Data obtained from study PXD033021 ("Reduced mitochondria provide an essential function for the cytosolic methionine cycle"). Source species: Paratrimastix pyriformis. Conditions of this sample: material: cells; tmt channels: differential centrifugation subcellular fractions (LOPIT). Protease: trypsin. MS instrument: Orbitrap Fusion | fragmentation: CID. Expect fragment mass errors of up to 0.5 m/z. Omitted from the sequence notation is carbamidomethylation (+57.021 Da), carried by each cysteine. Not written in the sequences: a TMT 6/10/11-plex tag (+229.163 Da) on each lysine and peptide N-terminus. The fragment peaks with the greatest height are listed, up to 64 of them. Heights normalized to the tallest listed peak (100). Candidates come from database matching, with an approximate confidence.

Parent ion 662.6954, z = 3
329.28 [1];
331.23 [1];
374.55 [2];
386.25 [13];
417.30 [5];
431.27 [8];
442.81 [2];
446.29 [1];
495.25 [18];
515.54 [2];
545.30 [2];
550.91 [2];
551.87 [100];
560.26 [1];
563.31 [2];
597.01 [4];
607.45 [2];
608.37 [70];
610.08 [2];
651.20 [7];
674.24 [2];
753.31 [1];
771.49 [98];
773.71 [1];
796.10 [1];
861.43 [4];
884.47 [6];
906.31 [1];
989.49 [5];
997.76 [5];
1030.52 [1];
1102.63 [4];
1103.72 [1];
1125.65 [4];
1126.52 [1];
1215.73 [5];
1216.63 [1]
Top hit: FNCPIQLLPEVDGVR (0.99)
Mods: only the fixed ones
Monoisotopic mass: 1985.0607 Da
Error: +1.8 ppm
Backbone bonds with an ion: 6 of 14
Source protein: Vacuolar protein sorting-associated protein 16 (PAPYR_4379, A0ABQ8UMW3)
Protein's organism: Paratrimastix pyriformis
Fragment ions: y3 at 331.23, y7++ at 386.25, b5++ at 431.27, y8++ at 442.81, b6++ at 495.25, b7++ at 551.87, y10++ at 563.31, b8++ at 608.37, b3 at 651.20, y7 at 771.49, b5 at 861.43, y8 at 884.47, b6 at 989.49, y9 at 997.76, b7 at 1102.63, b7 iso1 at 1103.72, y10 at 1125.65, y10 iso1 at 1126.52, b8 at 1215.73, b8 iso1 at 1216.63